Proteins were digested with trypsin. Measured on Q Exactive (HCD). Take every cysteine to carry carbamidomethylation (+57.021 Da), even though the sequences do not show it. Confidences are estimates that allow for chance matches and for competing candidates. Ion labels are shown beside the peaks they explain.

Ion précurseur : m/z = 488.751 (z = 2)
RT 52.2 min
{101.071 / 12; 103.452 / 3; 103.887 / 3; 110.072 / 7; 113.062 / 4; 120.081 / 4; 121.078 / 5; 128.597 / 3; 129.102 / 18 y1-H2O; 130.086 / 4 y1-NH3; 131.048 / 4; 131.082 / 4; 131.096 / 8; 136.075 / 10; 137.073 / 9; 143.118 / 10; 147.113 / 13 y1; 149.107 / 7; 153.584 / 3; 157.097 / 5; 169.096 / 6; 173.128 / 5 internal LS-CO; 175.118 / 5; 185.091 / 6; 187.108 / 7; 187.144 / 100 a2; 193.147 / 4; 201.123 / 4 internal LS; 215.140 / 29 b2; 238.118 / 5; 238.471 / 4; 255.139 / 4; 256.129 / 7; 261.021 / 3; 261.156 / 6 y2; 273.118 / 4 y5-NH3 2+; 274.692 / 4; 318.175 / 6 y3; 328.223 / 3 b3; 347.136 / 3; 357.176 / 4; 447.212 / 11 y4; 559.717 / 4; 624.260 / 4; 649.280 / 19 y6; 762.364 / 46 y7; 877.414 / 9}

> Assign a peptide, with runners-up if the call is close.
TLLSDEGNK
Probability correct: 0.99

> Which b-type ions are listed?
b2 and b3.

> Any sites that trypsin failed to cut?
No missed cleavages.

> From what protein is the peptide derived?
thioredoxin-dependent peroxiredoxin (PHYPA_002718, A0A2K1L1M3), residues 203 to 211; number of other genes with the same peptide: 1.